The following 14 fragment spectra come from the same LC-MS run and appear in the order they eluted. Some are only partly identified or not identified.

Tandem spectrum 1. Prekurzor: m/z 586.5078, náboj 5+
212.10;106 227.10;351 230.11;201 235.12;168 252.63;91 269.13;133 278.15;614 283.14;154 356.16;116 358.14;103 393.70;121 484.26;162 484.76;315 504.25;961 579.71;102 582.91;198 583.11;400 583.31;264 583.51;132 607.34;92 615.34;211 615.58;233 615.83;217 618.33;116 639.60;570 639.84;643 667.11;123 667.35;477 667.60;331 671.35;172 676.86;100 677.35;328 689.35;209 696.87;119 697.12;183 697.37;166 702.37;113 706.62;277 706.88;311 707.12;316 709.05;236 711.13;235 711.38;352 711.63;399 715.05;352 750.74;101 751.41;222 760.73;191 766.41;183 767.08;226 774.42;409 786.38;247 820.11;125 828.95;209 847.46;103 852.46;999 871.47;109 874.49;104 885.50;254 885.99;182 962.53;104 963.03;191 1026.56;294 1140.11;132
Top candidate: SGTQPHAATRLSLQQPRAELPGQPEMK, 0.90
Monoisotopic mass: 2927.5036 Da | Neutral mass: 2927.503 Da
Interpreted peaks: y4++ (252.63), y2 (278.15), PGQ internal (283.14), b4-H2O (356.16), PEM internal (358.14), y7++ (393.70), y4 (504.25), p-H2O^5 (582.91), p-NH3^5 (583.11), p-NH3^5 isotope (583.31), p-NH3^5 2nd isotope (583.51), y12++ (676.86), b19+++ (677.35), b20+++ (715.05), y20+++ (750.74), b22+++ (766.41), y21+++ (774.42), y7 (786.38), y22+++ (820.11), y23+++ (852.46), b22-H2O++ (1140.11)

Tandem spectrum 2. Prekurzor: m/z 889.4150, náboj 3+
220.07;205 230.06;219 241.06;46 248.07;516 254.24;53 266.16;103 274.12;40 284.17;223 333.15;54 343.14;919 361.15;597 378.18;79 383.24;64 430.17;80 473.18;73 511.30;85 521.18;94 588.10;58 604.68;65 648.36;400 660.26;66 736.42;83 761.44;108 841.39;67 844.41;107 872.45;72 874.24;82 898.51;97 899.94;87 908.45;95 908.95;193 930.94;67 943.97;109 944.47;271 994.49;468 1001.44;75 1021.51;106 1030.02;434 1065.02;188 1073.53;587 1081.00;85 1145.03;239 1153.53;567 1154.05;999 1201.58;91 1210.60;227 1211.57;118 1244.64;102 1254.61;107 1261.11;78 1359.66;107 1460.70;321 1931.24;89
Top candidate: C[Carbamidomethyl]SLC[Carbamidomethyl]SATAQNLTDMNTHIHQVHK, 0.99
Monoisotopic mass: 2665.2159 Da | Neutral mass: 2665.223 Da
Interpreted peaks: a2 (220.07), b2-H2O (230.06), b2 (248.07), y2-H2O (266.16), LC[Carbamidomethyl] internal (274.12), y2 (284.17), a3 (333.15), b3-H2O (343.14), b3 (361.15), y3 (383.24), y4 (511.30), b4 (521.18), y5 (648.36), y6 (761.44), y14++ (844.41), y7 (898.51), y15-NH3++ (899.94), y15++ (908.45), y15++ isotope (908.95), y16++ (943.97), y17++ (994.49), b18-NH3++ (1001.44), y18-NH3++ (1021.51), y18++ (1030.02), y19-NH3++ (1065.02), y19++ (1073.53), y20-NH3++ (1145.03), y20++ (1153.53), y21-NH3++ (1201.58), y10 (1244.64), y11 (1359.66), y12 (1460.70)

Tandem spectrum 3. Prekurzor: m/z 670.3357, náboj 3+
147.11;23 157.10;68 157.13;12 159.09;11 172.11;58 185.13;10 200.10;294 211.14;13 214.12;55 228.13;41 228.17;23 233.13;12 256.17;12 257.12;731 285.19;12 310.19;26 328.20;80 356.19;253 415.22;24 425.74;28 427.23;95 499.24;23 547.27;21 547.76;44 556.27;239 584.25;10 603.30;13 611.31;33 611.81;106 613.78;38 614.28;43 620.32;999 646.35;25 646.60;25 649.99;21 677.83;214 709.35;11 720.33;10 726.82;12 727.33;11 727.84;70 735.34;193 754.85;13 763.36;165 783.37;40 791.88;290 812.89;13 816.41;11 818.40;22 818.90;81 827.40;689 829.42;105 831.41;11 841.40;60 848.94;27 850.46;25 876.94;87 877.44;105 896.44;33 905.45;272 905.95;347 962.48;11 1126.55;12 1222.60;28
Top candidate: [Carbamyl]-GVGVALDDPYENYRRNK, 0.99
Monoisotopic mass: 2007.9763 Da | Neutral mass: 2007.985 Da
Interpreted peaks: y1 (147.11), VG internal (157.10), AL-CO internal (157.13), a2 (172.11), AL internal (185.13), b2 (200.10), GVA internal (228.13), VGV internal (256.17), b3 (257.12), a4 (328.20), b4 (356.19), y6++ (425.74), b5 (427.23), y9-H2O++ (611.31), y9-NH3++ (611.81), y9++ (620.32), y10++ (677.83), y11++ (735.34), y12-NH3++ (783.37), y12++ (791.88), y13-H2O++ (818.40), y13++ (827.40), y6 (850.46), y14++ (876.94), y14++ isotope (877.44), y15-H2O++ (896.44), y15++ (905.45), y15++ isotope (905.95), y7-NH3 (962.48), y9-NH3 (1222.60)

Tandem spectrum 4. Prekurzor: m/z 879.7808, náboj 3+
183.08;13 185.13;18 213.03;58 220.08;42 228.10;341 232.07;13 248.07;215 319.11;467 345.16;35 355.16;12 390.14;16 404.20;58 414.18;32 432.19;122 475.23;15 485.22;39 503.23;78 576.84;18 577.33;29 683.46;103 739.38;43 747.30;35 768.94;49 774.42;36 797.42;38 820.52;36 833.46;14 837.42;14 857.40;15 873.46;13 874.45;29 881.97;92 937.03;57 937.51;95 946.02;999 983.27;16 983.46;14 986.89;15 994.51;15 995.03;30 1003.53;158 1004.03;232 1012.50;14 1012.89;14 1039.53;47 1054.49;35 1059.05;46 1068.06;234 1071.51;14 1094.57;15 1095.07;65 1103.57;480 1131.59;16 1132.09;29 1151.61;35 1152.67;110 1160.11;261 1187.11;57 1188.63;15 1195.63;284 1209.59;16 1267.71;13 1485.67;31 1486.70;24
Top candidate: SC[Carbamidomethyl]ALAEDPQELRDGFQHPARLVK, 0.99
Monoisotopic mass: 2636.3129 Da | Neutral mass: 2636.321 Da
Interpreted peaks: AL internal (185.13), a2 (220.08), C[Carbamidomethyl]A internal (232.07), b2 (248.07), b3 (319.11), C[Carbamidomethyl]AL internal (345.16), PQE internal (355.16), a4 (404.20), b4-H2O (414.18), b4 (432.19), a5 (475.23), b5-H2O (485.22), b5 (503.23), y10++ (576.84), y6 (683.46), PQELRD internal (739.38), b7 (747.30), y13++ (768.94), y21+++ (797.42), y7 (820.52), y14++ (833.46), y16-H2O++ (937.03), y16-NH3++ (937.51), y16++ (946.02), y17-NH3++ (995.03), y17++ (1003.53), y17++ isotope (1004.03), y18-H2O++ (1059.05), y18++ (1068.06), y19-H2O++ (1094.57), y19-NH3++ (1095.07), y19++ (1103.57), y20-NH3++ (1151.61), y10 (1152.67), y20++ (1160.11), y21-NH3++ (1187.11), y21++ (1195.63), b13 (1485.67)

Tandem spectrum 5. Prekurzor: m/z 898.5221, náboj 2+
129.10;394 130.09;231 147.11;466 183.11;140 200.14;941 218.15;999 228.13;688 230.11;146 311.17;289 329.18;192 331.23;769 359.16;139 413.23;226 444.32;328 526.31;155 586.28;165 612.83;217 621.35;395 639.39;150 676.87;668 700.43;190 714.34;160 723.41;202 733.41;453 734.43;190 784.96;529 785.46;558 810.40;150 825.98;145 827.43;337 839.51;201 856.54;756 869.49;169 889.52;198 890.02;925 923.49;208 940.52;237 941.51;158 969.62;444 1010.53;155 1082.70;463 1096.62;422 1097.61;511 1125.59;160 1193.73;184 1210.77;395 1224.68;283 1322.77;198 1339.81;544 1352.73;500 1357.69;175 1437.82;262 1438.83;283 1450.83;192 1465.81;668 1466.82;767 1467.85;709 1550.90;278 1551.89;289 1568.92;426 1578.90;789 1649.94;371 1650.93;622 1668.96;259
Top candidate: NLTQEQLIRQQLLAK, 0.99
Monoisotopic mass: 1795.0316 Da | Neutral mass: 1795.030 Da
Interpreted peaks: y1-H2O (129.10), y1-NH3 (130.09), y1 (147.11), a2 (200.14), y2 (218.15), b2 (228.13), TQ internal (230.11), b3-H2O (311.17), b3 (329.18), y3 (331.23), TQE internal (359.16), RQQ internal (413.23), y4 (444.32), IRQQ internal (526.31), b5 (586.28), b10++ (612.83), b11++ (676.87), y6 (700.43), b6 (714.34), b12++ (733.41), y12++ (734.43), y13++ (784.96), y13++ isotope (785.46), b7-NH3 (810.40), b7 (827.43), y7-NH3 (839.51), y7 (856.54), p-H2O++ (889.52), p-NH3++ (890.02), b8-NH3 (923.49), b8 (940.52), y8 (969.62), y9 (1082.70), b9 (1096.62), y10-NH3 (1193.73), y10 (1210.77), b10 (1224.68), y11-NH3 (1322.77), y11 (1339.81), b11 (1352.73), a12 (1437.82), a12 isotope (1438.83), y12-NH3 (1450.83), b12 (1465.81), b12 isotope (1466.82), y12 (1467.85), y13-H2O (1550.90), y13-NH3 (1551.89), y13 (1568.92), b13 (1578.90), b14 (1649.94)

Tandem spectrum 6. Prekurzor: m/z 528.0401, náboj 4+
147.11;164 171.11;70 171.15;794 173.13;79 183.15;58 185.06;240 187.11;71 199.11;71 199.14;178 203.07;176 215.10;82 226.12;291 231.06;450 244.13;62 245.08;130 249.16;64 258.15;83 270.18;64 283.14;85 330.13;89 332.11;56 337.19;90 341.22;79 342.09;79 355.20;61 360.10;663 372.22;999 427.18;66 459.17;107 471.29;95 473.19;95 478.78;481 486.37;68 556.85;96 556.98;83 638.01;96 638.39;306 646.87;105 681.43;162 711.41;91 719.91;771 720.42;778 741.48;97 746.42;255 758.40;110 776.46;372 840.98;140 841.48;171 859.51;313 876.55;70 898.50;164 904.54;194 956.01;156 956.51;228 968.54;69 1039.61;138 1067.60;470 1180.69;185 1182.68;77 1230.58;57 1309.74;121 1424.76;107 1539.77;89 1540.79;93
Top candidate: VVDDEIYYFRKPIVPQK, 0.99
Monoisotopic mass: 2108.1306 Da | Neutral mass: 2108.131 Da
Interpreted peaks: y1 (147.11), a2 (171.15), b2 (199.14), y2-NH3 (258.15), VDD internal (330.13), y6++ (341.22), DDE-H2O internal (342.09), y3-NH3 (355.20), DDE internal (360.10), y3 (372.22), VDDE internal (459.17), y4 (471.29), DDEI internal (473.19), y9++ (556.85), y10++ (638.39), y6 (681.43), y11-NH3++ (711.41), y11++ (719.91), y11++ isotope (720.42), y12++ (776.46), y13++ (840.98), y13++ isotope (841.48), y14++ (898.50), y15++ (956.01), y15++ isotope (956.51)

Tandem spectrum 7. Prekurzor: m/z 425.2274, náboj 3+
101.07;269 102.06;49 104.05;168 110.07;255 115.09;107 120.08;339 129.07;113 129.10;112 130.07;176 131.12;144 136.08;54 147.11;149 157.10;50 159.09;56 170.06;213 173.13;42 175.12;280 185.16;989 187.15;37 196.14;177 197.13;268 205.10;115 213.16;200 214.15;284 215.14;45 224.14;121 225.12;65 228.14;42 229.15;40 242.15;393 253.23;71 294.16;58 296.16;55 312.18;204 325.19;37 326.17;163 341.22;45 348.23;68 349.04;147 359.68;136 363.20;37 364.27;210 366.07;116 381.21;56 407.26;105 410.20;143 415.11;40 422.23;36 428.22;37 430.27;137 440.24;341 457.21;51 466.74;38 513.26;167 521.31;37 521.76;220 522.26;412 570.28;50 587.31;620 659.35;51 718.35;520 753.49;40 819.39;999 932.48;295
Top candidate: VLQLTMFQHR isolated at M+1, 0.45; or VLQ[Deamidated]LTMFQHR, 0.45
Deamidation and a 13C precursor both add about 1 Da.
Neutral mass: 1272.660 Da (M+1 peak)
Interpreted peaks for the leading candidate: imm Q (101.07), imm M (104.05), imm H (110.07), imm F (120.08), y1 (175.12), a2 (185.16), LT-CO internal (187.15), LT-H2O internal (197.13), b2 (213.16), LQ-CO internal (214.15), LT internal (215.14), LQ internal (242.15), y4++ (294.16), y2 (312.18), b3 (341.22), y5++ (359.68), y6++ (410.20), y3 (440.24), y8-H2O++ (521.76), y8-NH3++ (522.26), y4-NH3 (570.28), y4 (587.31), y5 (718.35), y6 (819.39), y7 (932.48)

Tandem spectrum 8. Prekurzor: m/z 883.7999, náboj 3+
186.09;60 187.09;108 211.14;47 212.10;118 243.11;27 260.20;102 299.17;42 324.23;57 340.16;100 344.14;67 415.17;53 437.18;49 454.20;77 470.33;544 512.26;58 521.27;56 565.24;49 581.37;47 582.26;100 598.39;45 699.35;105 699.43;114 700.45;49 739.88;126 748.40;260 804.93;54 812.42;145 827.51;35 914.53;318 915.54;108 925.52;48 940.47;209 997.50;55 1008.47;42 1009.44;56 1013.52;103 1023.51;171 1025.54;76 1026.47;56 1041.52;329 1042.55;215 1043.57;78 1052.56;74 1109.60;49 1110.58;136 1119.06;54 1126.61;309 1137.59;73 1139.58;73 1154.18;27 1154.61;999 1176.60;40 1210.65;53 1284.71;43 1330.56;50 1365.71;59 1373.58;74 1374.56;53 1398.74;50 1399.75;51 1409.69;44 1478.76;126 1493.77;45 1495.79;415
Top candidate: [Carbamyl]-WNAQRIQTLPNQNQSQTQPLLK, 0.99
Monoisotopic mass: 2648.3783 Da | Neutral mass: 2648.378 Da
Interpreted peaks: NA internal (186.09), LP internal (211.14), PN internal (212.10), NQ internal (243.11), y2 (260.20), PLL internal (324.23), PNQ internal (340.16), b2 (344.14), b3 (415.17), PNQN internal (454.20), y4 (470.33), b8-H2O++ (512.26), b8++ (521.27), y5-NH3 (581.37), PNQNQ internal (582.26), y5 (598.39), y6 (699.43), y13-NH3++ (739.88), y13++ (748.40), y14++ (804.93), b6 (812.42), y7 (827.51), y8 (914.53), b7 (940.47), b8-H2O (1023.51), b8 (1041.52), y19-NH3++ (1109.60), a9 (1126.61), b9-NH3 (1137.59), b9 (1154.61), y21++ (1210.65), y11 (1284.71), b11 (1365.71), y12 (1398.74), y12 isotope (1399.75), y13-NH3 (1478.76), b12 (1493.77), y13 (1495.79)

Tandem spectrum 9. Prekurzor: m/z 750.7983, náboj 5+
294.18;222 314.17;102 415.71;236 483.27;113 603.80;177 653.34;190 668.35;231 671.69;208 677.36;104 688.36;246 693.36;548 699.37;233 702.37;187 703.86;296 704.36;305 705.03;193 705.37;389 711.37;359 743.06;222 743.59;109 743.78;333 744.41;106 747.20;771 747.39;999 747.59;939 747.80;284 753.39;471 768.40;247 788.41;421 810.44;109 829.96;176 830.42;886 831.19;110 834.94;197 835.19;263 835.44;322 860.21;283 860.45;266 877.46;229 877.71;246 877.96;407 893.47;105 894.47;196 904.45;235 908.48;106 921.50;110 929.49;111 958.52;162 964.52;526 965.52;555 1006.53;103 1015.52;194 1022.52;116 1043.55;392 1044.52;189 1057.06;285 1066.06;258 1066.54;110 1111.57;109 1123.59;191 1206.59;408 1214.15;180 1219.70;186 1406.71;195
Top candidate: EIAVHIGDRDNAVRNAALNTIVTVYNVHGDQVFK isolated at M+1, 0.90
Monoisotopic mass: 3747.9445 Da | Neutral mass: 3748.955 Da (M+1 peak)
Interpreted peaks: y2 (294.18), b3 (314.17), y7++ (415.71), y10++ (603.80), y11++ (653.34), b19+++ (677.36), y6 (693.36), y12++ (703.86), y12++ isotope (704.36), p-NH3^5 (747.20), p-NH3^5 isotope (747.39), p-NH3^5 2nd isotope (747.59), p-NH3^5 3rd isotope (747.80), y13++ (753.39), y7 (830.42), b8 (835.44), y15++ (860.45), b17-NH3++ (893.47), y16-H2O++ (908.48), y8 (929.49), b18++ (958.52), y17-NH3++ (965.52), b19-H2O++ (1006.53), b19++ (1015.52), b20-H2O++ (1057.06), b20++ (1066.06), y10 (1206.59), b23-NH3++ (1214.15), y12 (1406.71)

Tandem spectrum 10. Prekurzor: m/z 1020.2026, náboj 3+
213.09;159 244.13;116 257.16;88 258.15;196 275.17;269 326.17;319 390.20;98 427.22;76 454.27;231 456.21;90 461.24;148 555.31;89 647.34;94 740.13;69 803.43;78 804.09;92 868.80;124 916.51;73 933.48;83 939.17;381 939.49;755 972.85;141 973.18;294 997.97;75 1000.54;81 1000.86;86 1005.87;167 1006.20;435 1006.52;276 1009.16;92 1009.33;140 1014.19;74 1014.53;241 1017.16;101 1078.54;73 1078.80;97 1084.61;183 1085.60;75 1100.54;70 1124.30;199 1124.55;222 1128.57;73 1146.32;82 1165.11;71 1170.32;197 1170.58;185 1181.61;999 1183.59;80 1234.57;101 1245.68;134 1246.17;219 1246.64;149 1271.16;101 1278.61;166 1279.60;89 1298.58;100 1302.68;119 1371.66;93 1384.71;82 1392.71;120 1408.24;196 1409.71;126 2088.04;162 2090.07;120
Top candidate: [Carbamyl]-VTPDLKPTEASSSAFRLMPALGVSVADQK, 0.90
Monoisotopic mass: 3057.5805 Da | Neutral mass: 3057.586 Da
Interpreted peaks: b2 (244.13), y2-H2O (257.16), y2-NH3 (258.15), y2 (275.17), PDL internal (326.17), y3 (390.20), TPDL internal (427.22), PDLK internal (454.27), b4 (456.21), y4 (461.24), y6 (647.34), y8 (803.43), y9 (916.51), y27+++ (939.17), y27+++ isotope (939.49), y28+++ (972.85), y28+++ isotope (973.18), b9-H2O (1006.52), p-H2O+++ (1014.19), p-NH3+++ (1014.53), b10-NH3 (1078.54), y11 (1084.61), y23++ (1181.61), b27++ (1392.71), y27++ (1408.24), b14-H2O (1409.71)

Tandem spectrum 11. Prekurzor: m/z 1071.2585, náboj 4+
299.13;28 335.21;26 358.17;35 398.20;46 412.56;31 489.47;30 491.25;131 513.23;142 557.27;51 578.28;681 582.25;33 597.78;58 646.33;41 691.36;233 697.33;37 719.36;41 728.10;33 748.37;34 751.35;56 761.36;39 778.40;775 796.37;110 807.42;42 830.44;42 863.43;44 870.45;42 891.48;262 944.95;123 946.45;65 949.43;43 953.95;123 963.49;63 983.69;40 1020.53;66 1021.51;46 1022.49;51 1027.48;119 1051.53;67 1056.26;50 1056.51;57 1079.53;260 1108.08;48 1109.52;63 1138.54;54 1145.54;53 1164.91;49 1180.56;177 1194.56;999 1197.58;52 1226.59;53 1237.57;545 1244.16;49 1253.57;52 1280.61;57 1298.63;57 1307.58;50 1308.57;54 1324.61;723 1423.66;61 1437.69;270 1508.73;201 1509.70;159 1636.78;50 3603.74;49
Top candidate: AC[Carbamidomethyl]TYIRSNLDPSNVDSLFYAAQASQALSGC[Carbamidomethyl]EISISNETK isolated at M+1, 0.85
Monoisotopic mass: 4280.0002 Da | Neutral mass: 4281.005 Da (M+1 peak)
Interpreted peaks: PSN internal (299.13), AQAS internal (358.17), PSNV internal (398.20), y4 (491.25), PSNVD internal (513.23), y5 (578.28), b10++ (597.78), y6 (691.36), y7-NH3 (761.36), y7 (778.40), b14++ (796.37), y8 (891.48), b17-H2O++ (944.95), b8-NH3 (949.43), b17++ (953.95), y9 (1020.53), b18++ (1027.48), a9 (1051.53), b9 (1079.53), y10 (1180.56), b10 (1194.56), y11 (1237.57), y12-NH3 (1307.58), y12 (1324.61), y13 (1437.69), y14 (1508.73), y15 (1636.78)

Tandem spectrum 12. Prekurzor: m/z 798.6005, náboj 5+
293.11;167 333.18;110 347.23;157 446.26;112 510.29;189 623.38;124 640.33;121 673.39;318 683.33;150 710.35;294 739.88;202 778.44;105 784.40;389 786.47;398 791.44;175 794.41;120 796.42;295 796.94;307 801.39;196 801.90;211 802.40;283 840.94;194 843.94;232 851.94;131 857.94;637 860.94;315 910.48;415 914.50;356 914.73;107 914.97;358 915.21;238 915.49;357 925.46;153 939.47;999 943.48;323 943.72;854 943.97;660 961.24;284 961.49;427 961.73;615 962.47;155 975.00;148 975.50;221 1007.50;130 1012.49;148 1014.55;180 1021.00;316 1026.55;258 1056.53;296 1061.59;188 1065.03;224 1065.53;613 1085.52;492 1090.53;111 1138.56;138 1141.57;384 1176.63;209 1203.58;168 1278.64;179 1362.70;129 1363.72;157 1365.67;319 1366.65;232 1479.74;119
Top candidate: FADGEVVRGRWPGSSLYYEVEILSHDSTSQLYTVK, 0.90
Monoisotopic mass: 3987.9643 Da | Neutral mass: 3987.966 Da
Interpreted peaks: y3 (347.23), y4 (510.29), y5 (623.38), y12++ (683.33), y13++ (739.88), y14++ (796.42), b15++ (801.39), b15++ isotope (801.90), b15++ 2nd isotope (802.40), y15-H2O++ (851.94), b16++ (857.94), y15++ (860.94), y16++ (910.48), b17++ (939.47), y17++ (975.00), y17++ isotope (975.50), b18-NH3++ (1012.49), b18++ (1021.00), y9 (1026.55), y18++ (1056.53), b19++ (1085.52), y10 (1141.57), y11 (1278.64), y12 (1365.67)

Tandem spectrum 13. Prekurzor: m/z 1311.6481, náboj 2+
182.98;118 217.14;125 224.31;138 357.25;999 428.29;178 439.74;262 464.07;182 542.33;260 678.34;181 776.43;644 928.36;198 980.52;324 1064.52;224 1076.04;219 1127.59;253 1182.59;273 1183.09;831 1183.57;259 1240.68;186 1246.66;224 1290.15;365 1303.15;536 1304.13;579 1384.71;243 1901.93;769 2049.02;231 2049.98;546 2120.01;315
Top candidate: [Carbamyl]-SKPFAFGNSSATGSLFGFSFNAPLK, 0.90
Monoisotopic mass: 2621.2914 Da | Neutral mass: 2621.282 Da
Interpreted peaks: y3 (357.25), y4 (428.29), y5 (542.33), y7 (776.43), y9 (980.52), y10 (1127.59), y23++ (1182.59), y11 (1240.68), y24++ (1246.66), p-NH3++ (1303.15), y13 (1384.71), y19 (1901.93), y20 (2049.02), y21 (2120.01)

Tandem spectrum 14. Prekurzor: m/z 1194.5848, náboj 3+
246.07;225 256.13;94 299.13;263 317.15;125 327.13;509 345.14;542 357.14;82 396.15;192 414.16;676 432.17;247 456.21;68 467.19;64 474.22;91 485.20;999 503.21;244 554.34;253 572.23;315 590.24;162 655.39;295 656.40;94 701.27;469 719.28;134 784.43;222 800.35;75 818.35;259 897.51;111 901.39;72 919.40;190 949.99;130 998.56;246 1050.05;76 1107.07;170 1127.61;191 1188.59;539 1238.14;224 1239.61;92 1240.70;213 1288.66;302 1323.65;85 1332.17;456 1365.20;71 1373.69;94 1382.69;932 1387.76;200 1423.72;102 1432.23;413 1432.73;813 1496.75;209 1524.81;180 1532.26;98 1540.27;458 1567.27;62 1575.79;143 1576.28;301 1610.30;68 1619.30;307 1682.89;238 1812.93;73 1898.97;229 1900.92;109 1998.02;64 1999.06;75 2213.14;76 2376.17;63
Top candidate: [Carbamyl]-DSVSASEVTSTVYNTVSEGTHFLETIETPRPGK, 0.99
Monoisotopic mass: 3580.7169 Da | Neutral mass: 3580.733 Da
Interpreted peaks: b2 (246.07), a3 (317.15), b3-H2O (327.13), b3 (345.14), b4-H2O (414.16), b4 (432.17), b5-H2O (485.20), b5 (503.21), y5 (554.34), b6-H2O (572.23), b6 (590.24), y6 (655.39), b7-H2O (701.27), b7 (719.28), y7 (784.43), b8-H2O (800.35), b8 (818.35), y8 (897.51), b9-H2O (901.39), b9 (919.40), y17++ (949.99), y9 (998.56), y19++ (1050.05), y20++ (1107.07), y10 (1127.61), y21++ (1188.59), y22++ (1238.14), y11 (1240.70), y23++ (1288.66), y24-NH3++ (1323.65), y24++ (1332.17), y25-H2O++ (1373.69), y25++ (1382.69), y12 (1387.76), y26-NH3++ (1423.72), y26++ (1432.23), y26++ isotope (1432.73), y27++ (1496.75), y13 (1524.81), y28++ (1540.27), y29-NH3++ (1567.27), y29++ (1575.79), y29++ isotope (1576.28), y30-H2O++ (1610.30), y30++ (1619.30), y15 (1682.89), y17 (1898.97), y18 (1998.02), y20 (2213.14), y21 (2376.17)

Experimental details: The analysed material came from Homo sapiens. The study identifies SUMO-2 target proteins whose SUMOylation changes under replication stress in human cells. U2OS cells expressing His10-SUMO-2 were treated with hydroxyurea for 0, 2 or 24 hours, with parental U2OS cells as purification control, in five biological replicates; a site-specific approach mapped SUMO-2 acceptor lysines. Sample details: strain: U2OS; treatment: untreated; time: 0 h; extract: His10-SUMO-2 conjugate purification (denaturing). Digestion of the proteins employed trypsin. Fragmentation used: HCD.